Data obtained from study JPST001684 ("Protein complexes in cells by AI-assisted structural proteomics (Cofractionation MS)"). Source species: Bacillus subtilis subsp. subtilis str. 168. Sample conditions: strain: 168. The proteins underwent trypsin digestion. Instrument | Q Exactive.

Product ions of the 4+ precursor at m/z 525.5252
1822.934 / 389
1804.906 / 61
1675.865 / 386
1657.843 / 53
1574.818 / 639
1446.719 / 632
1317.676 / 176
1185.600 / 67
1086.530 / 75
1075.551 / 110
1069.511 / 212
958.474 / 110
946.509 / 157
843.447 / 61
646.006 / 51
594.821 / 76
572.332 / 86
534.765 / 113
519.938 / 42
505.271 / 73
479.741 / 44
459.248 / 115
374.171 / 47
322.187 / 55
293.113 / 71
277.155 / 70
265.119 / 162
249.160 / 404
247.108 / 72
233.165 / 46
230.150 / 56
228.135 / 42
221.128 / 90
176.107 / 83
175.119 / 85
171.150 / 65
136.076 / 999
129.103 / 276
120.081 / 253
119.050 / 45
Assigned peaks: 175.12 is y1 +R, 505.27 is y4 +QTT, 946.51 is y8, 1075.55 is y9 +E, 594.82 is y10^2 +L, 1317.68 is y11 +E, 1446.72 is y12 +E, 1574.82 is y13 +K, 1675.87 is y14 +T, 1822.93 is y15 +F, 646.01 is y16^3 +L, 277.16 is b2 +YL, 1657.84 is y14-H2O, 1804.91 is y15-H2O, 249.16 is a2, 230.15 is int. TK, 120.08 is imm F, 136.08 is imm Y
Ranked matches:
1. YLFTKEELEGLRDQTTR, probability 0.99
Molecular formula: C92H147N25O31
Calculated monoisotopic mass: 2098.0695 Da
Matched intensity: 70%
Bonds covered: 11 of 16
Precursor neutral mass: 2098.072 Da